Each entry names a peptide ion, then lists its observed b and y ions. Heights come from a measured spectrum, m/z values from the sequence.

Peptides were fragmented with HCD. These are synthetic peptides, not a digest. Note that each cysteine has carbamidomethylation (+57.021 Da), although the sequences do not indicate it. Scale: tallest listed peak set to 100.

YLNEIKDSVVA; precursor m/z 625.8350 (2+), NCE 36
189.123 | 100 <y2>
520.240 | 71 <b4>
963.478 | 54 <b8>
277.155 | 46 <b2>
391.198 | 37 <b3>
618.346 | 24 <y6>
633.324 | 20 <b5>
1062.547 | 18 <b9>
876.446 | 17 <b7>
731.430 | 15 <y7>

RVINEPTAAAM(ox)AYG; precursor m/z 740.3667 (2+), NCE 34
476.764 | 100 <b9++>
1023.558 | 50 <b10>
512.283 | 49 <b10++>
441.246 | 40 <b8++>
952.521 | 39 <b9>
612.346 | 38 <b5>
239.103 | 36 <y2>
881.484 | 33 <b8>
810.447 | 15 <b7>
1241.631 | 13 <b12>
1170.594 | 12 <b11>
405.727 | 11 <b7++>
483.304 | 10 <b4>
585.800 | 10 <b11++>
369.261 | 9 <b3>
310.140 | 6 <y3>
457.175 | 4 <y4>
256.177 | 3 <b2>
621.319 | 3 <b12++>
709.399 | 2 <b6>
868.387 | 1 <y9>

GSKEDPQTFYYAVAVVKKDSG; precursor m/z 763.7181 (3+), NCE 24
886.965 | 100 <y16++>
517.225 | 66 <b5>
803.462 | 53 <y8>
732.425 | 37 <y7>
633.357 | 30 <y6>
694.312 | 30 <b12++>
944.478 | 30 <y17++>
1008.999 | 29 <y18++>
902.531 | 23 <y9>
534.288 | 22 <y5>
451.769 | 21 <y9++>
406.193 | 18 <y4>
973.568 | 17 <y10>
1136.631 | 15 <y11>
658.793 | 14 <b11++>
779.365 | 14 <b14++>
990.453 | 14 <b9>
577.262 | 13 <b10++>
273.156 | 12 <b3>
402.198 | 12 <b4>
743.846 | 12 <b13++>
487.287 | 11 <y10++>
402.235 | 10 <y8++>
843.384 | 9 <b8>
1153.516 | 9 <b10>
742.337 | 8 <b7>
495.730 | 7 <b9++>
1387.616 | 7 <b12>
366.716 | 6 <y7++>
422.196 | 6 <b8++>
650.351 | 5 <y12++>
774.409 | 5 <y14++>
828.899 | 5 <b15++>
838.438 | 4 <y15++>
1006.528 | 4 <b18++>
1299.694 | 4 <y12>
163.071 | 3 <y2>
145.061 | 2 <b2>

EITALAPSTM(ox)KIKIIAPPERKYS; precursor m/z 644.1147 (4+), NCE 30
659.040 | 100 <y17+++>
438.732 | 60 <y7++>
876.457 | 60 <y7>
682.719 | 56 <y18+++>
397.208 | 43 <y3>
988.056 | 37 <y17++>
243.134 | 23 <b2>
947.495 | 22 <y8>
720.413 | 17 <y19+++>
779.405 | 15 <y6>
777.775 | 14 <y21+++>
415.219 | 11 <b4>
474.251 | 11 <y8++>
744.092 | 10 <y20+++>
344.182 | 8 <b3>
1023.574 | 8 <y18++>
1060.579 | 8 <y9>
939.529 | 6 <y16++>
528.303 | 4 <b5>
587.335 | 4 <y10++>
626.689 | 4 <y16+++>
651.382 | 4 <y11++>
530.793 | 3 <y9++>
1080.116 | 3 <y19++>
1173.663 | 3 <y10>
269.113 | 2 <y2>
390.206 | 2 <y6++>
553.309 | 2 <y4>
597.678 | 2 <y15+++>
106.050 | 1 <y1>
707.924 | 1 <y12++>
771.972 | 1 <y13++>
896.013 | 1 <y15++>